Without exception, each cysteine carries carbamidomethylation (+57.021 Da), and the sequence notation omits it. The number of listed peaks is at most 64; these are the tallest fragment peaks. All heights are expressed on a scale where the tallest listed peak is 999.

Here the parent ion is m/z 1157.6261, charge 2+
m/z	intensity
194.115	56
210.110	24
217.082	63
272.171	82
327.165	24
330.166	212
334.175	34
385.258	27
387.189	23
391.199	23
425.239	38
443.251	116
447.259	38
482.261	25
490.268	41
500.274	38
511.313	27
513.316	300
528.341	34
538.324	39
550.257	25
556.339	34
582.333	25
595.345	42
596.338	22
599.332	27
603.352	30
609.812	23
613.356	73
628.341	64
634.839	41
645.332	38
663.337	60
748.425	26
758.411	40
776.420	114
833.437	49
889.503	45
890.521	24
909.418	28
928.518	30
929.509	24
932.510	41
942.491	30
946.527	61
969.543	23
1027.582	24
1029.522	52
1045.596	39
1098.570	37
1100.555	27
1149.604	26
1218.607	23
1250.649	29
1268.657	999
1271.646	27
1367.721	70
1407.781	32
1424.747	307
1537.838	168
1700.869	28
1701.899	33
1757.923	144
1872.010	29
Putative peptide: no reliable match

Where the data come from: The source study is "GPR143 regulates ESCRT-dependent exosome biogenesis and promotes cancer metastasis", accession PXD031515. The material is from Homo sapiens. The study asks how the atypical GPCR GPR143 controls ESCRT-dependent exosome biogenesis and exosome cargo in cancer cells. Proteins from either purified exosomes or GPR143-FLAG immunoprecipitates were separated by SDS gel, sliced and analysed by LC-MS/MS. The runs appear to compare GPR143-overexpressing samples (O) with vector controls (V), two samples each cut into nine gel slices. Mass spectrometer: Q Exactive.